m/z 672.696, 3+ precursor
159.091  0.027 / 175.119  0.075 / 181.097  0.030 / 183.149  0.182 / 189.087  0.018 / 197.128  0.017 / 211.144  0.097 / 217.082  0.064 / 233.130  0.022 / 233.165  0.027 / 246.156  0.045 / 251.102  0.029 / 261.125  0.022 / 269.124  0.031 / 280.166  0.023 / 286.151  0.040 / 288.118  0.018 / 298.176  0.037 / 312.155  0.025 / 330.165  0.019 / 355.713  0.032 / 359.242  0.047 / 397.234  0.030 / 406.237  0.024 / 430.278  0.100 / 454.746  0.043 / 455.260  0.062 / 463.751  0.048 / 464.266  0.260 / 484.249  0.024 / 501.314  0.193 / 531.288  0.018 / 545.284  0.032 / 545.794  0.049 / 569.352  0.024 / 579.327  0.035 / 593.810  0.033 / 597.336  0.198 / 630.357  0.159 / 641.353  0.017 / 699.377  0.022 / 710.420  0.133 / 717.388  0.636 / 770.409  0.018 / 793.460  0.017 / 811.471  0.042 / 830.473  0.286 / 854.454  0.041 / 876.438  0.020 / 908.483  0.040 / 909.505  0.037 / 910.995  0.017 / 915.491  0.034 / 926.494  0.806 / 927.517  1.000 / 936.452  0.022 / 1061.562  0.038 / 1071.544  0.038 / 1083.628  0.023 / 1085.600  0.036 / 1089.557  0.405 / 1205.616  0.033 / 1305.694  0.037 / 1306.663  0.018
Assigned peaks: nothing assigned
ID: none found
Neutral mass: 2015.066 Da

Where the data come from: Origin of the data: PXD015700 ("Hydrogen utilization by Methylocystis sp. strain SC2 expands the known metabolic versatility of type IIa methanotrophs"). The origin of the sample is Methylocystis hydrogenophila. Digestion enzyme: trypsin. Recorded on Q Exactive.